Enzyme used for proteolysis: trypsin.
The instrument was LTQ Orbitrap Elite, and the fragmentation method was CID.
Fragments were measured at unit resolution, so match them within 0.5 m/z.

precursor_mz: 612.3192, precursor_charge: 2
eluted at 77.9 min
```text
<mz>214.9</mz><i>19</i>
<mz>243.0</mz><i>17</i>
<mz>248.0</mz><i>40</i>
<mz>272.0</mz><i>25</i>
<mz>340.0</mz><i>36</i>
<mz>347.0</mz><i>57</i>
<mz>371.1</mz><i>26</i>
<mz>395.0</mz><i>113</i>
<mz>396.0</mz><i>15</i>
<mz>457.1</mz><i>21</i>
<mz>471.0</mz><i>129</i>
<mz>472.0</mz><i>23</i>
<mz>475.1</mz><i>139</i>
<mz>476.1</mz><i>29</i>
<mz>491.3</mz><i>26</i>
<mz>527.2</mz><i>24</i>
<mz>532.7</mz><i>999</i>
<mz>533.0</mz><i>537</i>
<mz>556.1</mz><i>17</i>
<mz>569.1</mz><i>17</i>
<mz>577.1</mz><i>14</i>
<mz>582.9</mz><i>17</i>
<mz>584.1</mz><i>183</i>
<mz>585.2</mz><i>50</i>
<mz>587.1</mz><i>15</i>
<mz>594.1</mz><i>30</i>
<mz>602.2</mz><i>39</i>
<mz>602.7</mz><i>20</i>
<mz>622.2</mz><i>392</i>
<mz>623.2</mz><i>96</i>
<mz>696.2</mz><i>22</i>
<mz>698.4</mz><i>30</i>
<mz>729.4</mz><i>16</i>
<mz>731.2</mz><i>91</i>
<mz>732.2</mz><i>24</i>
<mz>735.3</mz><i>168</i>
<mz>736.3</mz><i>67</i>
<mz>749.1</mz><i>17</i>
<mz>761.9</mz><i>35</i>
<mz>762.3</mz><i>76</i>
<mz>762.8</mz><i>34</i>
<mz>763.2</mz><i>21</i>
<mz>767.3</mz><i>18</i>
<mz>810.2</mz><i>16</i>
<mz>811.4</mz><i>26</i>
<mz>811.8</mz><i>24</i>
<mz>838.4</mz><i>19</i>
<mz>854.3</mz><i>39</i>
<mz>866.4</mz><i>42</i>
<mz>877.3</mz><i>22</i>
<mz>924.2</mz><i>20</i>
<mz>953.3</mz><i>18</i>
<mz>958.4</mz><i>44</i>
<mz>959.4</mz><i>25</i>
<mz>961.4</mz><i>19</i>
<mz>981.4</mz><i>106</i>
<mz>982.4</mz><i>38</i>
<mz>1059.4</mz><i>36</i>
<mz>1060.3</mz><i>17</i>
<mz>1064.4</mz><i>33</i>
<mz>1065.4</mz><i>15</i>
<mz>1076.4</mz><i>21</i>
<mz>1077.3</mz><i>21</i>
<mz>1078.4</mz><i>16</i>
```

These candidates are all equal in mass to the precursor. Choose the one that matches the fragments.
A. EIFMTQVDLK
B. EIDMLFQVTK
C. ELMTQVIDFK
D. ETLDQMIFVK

B - EIDMLFQVTK.

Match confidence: very strong, 99%
Ion assignments: y2 (248.0), b3-H2O (340.0), y3 (347.0), y4-H2O (457.1), b4-H2O (471.0), b4-H2O iso1 (472.0), y4 (475.1), y4 iso1 (476.1), b5-H2O (584.1), b5-H2O iso1 (585.2), b5 (602.2), y5 (622.2), y5 iso1 (623.2), b6-H2O (731.2), b6-H2O iso1 (732.2), y6 (735.3), y6 iso1 (736.3), y7 (866.4), b7 (877.3), b8-H2O (958.4), y8 (981.4), y8 iso1 (982.4), b9-H2O (1059.4), y9-H2O (1076.4)